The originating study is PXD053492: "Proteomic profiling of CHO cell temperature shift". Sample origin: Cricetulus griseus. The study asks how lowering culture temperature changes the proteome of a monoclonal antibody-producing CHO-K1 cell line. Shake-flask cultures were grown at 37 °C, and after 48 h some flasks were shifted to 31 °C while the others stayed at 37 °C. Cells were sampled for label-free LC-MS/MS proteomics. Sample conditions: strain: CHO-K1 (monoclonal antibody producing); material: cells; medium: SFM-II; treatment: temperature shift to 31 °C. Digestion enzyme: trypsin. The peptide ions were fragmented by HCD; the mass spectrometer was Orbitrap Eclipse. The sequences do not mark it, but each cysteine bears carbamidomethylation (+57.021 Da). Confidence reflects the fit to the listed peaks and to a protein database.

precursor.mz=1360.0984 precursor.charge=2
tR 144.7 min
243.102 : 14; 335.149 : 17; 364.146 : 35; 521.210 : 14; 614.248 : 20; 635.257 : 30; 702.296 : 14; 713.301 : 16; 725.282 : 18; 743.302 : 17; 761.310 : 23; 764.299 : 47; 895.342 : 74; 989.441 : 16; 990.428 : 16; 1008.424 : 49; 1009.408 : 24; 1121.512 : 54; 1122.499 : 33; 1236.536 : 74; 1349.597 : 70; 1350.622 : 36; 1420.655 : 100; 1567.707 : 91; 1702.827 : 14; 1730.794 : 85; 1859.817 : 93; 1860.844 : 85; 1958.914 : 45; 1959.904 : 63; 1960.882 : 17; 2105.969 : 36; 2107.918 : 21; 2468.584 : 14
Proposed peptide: FDTSYFVEYFALDLLMENGECR (0.99)
Formula: C123H175N27O39S2
Precursor mass error: -5.9 ppm
Explained intensity: 78%
Bond coverage: 16 of 21
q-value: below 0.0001
Residues the ladder does not order: F1-T3, S4-Y5, G19-E20, C21-R22
Fragment ions:
243.102 : 14 (?); 335.149 : 17 (y2); 364.146 : 35 (b3); 521.210 : 14 (y4); 614.248 : 20 (b5); 635.257 : 30 (y5); 702.296 : 14 (?); 713.301 : 16 (?); 725.282 : 18 (?); 743.302 : 17 (b6-H2O); 761.310 : 23 (b6); 764.299 : 47 (y6); 895.342 : 74 (y7); 989.441 : 16 (b8); 990.428 : 16 (y8-H2O); 1008.424 : 49 (y8); 1009.408 : 24 (?); 1121.512 : 54 (y9); 1122.499 : 33 (?); 1236.536 : 74 (y10); 1349.597 : 70 (y11); 1350.622 : 36 (?); 1420.655 : 100 (y12); 1567.707 : 91 (y13); 1702.827 : 14 (?); 1730.794 : 85 (y14); 1859.817 : 93 (y15); 1860.844 : 85 (?); 1958.914 : 45 (y16); 1959.904 : 63 (y16 13C); 1960.882 : 17 (?); 2105.969 : 36 (y17); 2107.918 : 21 (?); 2468.584 : 14 (?)